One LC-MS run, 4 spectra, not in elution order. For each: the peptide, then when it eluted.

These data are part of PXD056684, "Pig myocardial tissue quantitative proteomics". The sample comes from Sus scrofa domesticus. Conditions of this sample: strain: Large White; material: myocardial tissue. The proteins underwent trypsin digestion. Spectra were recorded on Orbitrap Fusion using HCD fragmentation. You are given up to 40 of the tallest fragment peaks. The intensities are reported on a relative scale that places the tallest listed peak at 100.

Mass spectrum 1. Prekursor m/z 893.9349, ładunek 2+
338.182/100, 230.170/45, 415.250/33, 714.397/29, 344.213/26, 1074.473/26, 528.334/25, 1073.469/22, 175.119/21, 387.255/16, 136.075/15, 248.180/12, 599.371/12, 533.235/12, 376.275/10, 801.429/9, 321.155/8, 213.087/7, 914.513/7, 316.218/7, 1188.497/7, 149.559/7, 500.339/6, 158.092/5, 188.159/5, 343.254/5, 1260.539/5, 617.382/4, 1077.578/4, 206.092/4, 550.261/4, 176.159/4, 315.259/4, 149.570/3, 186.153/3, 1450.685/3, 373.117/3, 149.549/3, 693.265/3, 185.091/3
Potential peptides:
  [TMT6plex]-NALAN[Deamidated]SLYC[Carbamidomethyl]PDYR: 99%
Labelled peaks: 338.182 = y2, 230.170 = tag ion, 415.250 = b2, 714.397 = b5, 344.213 = b1, 1074.473 = y8 iso1, 528.334 = b3, 1073.469 = y8, 175.119 = y1, 387.255 = a2, 136.075 = immonium Y, 599.371 = b4, 533.235 = y4-NH3, 801.429 = b6, 321.155 = y2-NH3, 213.087 = int(PD), 914.513 = b7, 316.218 = a1, 1188.497 = y9, 500.339 = a3, 158.092 = y1-NH3, 1077.578 = b8, 550.261 = y4, 373.117 = int(C[Carbamidomethyl]PD), 693.265 = y5-NH3, 185.091 = int(PD-CO)
Recorded at 97.7 min

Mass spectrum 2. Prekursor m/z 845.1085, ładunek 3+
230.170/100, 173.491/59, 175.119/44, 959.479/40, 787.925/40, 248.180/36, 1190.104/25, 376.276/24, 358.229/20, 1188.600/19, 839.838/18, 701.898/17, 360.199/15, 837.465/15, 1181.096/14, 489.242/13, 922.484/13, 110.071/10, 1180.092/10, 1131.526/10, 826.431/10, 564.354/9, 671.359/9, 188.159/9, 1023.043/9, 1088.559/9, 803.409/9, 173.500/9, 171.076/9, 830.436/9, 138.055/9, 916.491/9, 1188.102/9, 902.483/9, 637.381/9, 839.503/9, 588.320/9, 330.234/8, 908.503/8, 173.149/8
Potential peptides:
  [TMT6plex]-QTENTLK[TMT6plex]EGN[Deamidated]DILEEANR: 99%
Labelled peaks: 230.170 = tag ion, 175.119 = y1, 959.479 = y8, 787.925 = b10²⁺, 358.229 = b1, 701.898 = b8²⁺, 360.199 = y3, 489.242 = y4, 1131.526 = y10, 1023.043 = b14²⁺, 1088.559 = y17²⁺, 803.409 = b5, 916.491 = b6, 637.381 = b7²⁺, 588.320 = b3, 330.234 = a1
Recorded at 80.5 min

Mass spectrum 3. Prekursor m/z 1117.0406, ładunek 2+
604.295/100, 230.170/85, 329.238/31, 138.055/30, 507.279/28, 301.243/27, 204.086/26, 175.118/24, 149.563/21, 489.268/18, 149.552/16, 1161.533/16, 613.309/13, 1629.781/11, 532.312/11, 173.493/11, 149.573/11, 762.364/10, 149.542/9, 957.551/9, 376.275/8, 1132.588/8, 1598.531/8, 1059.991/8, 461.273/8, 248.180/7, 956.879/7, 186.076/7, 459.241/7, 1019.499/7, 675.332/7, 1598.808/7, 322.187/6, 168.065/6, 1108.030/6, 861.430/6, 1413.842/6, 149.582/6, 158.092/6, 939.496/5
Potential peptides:
  [TMT6plex]-VC[Carbamidomethyl]N[Deamidated]ASVTGLSSGQEYQFR: 99%
Labelled peaks: 604.295 = b3, 230.170 = tag ion, 329.238 = b1, 301.243 = a1, 175.118 = y1, 489.268 = b2, 613.309 = y4, 1629.781 = y15, 762.364 = b5, 1132.588 = b9, 461.273 = a2, 1019.499 = b8, 675.332 = b4, 322.187 = y2, 1108.030 = parent-H2O²⁺, 861.430 = b6, 158.092 = y1-NH3
Recorded at 124.0 min

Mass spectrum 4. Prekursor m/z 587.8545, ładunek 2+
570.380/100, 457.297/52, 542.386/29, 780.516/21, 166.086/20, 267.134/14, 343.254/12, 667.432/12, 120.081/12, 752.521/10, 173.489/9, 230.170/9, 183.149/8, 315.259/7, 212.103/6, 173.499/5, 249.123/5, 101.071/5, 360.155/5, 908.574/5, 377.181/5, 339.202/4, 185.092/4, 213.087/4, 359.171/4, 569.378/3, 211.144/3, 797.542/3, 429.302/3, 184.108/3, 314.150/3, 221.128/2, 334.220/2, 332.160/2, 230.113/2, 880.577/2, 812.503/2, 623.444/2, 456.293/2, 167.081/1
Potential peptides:
  [TMT6plex]-INLPIQTF: 99%
Labelled peaks: 570.380 = b3, 457.297 = b2, 542.386 = a3, 780.516 = b5, 166.086 = y1, 267.134 = y2, 343.254 = b1, 667.432 = b4, 120.081 = immonium F, 752.521 = a5, 230.170 = tag ion, 183.149 = int(LP-CO), 315.259 = a1, 212.103 = int(QT-H2O), 249.123 = y2-H2O, 101.071 = immonium Q, 908.574 = b6, 377.181 = y3-H2O, 339.202 = int(PIQ), 211.144 = int(LP), 429.302 = a2, 230.113 = int(QT), 880.577 = a6
Recorded at 231.8 min